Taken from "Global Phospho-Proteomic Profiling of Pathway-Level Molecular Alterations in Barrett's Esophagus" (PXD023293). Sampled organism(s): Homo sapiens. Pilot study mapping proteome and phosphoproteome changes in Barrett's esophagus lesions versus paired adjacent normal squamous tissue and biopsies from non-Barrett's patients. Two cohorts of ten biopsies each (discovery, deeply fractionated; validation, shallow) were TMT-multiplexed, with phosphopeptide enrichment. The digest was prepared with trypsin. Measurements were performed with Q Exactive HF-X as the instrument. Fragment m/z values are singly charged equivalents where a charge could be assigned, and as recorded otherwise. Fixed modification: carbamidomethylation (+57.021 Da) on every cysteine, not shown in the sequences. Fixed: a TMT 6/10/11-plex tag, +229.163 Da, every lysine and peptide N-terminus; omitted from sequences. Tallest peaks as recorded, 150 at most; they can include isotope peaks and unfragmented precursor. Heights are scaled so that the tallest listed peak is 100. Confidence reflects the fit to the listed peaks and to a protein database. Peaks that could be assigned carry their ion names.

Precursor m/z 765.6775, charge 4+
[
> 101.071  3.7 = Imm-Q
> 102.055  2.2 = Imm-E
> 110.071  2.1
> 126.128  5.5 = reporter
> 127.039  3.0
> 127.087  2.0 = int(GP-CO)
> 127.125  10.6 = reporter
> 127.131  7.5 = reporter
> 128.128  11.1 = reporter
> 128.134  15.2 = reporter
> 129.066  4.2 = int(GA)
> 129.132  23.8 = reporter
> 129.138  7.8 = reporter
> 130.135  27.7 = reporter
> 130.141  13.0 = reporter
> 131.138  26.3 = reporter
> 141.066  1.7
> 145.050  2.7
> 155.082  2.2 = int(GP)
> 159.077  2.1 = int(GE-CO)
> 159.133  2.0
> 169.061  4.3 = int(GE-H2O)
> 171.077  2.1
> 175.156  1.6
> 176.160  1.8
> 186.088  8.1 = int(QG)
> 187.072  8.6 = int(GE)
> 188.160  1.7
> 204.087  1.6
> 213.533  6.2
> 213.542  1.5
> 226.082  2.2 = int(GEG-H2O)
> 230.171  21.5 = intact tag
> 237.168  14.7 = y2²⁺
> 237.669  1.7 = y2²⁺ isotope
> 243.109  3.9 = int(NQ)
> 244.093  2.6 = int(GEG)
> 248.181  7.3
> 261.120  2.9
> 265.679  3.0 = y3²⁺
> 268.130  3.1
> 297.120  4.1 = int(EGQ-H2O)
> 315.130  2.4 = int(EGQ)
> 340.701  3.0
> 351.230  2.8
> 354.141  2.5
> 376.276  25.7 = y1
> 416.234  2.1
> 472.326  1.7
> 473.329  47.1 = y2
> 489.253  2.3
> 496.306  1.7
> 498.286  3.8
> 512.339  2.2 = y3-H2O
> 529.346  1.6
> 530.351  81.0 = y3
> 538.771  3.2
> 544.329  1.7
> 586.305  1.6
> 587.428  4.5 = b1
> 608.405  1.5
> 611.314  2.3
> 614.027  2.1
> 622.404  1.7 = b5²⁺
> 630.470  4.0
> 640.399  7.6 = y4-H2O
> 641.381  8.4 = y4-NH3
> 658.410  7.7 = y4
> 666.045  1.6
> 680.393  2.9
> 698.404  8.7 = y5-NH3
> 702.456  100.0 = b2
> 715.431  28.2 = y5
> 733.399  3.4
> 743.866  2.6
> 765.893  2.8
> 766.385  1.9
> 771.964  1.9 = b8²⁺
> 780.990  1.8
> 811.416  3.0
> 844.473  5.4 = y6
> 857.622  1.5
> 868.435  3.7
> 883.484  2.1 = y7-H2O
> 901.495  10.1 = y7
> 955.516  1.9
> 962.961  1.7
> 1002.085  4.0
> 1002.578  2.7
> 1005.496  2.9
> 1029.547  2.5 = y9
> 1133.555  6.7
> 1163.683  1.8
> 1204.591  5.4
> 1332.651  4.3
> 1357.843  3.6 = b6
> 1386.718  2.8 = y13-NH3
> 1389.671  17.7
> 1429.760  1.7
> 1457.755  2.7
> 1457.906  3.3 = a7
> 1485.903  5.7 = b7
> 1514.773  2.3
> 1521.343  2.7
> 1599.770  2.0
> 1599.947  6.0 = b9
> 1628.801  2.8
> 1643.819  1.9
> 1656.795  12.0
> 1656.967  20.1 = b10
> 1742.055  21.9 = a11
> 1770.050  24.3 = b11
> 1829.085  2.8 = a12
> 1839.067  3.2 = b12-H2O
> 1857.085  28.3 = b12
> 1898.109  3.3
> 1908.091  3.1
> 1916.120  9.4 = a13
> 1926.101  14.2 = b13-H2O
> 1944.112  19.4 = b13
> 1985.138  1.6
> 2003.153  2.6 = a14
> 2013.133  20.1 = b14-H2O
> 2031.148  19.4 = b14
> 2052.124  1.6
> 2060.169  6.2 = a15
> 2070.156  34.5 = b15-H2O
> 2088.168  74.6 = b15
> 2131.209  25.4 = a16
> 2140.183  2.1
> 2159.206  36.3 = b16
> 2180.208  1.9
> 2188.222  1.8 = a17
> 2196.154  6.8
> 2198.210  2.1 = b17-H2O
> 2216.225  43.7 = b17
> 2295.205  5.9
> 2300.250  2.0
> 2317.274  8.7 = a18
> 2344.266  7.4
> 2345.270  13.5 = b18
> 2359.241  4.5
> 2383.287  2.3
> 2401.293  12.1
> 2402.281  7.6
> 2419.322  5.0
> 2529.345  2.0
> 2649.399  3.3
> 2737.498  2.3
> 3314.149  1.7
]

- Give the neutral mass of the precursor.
  3058.681 Da, calculated as (m/z − 1.00728) × 4.

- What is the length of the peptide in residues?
  The peptide has 23 residues.

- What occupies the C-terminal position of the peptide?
  Lysine (K).

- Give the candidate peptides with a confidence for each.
  KDPSKNQGGGLSSSGAGEGQGPK
Assignment confidence: very strong, 99%
Other candidates: none close

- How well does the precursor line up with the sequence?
  Theoretical m/z = 765.6777, thus error = -0.3 ppm.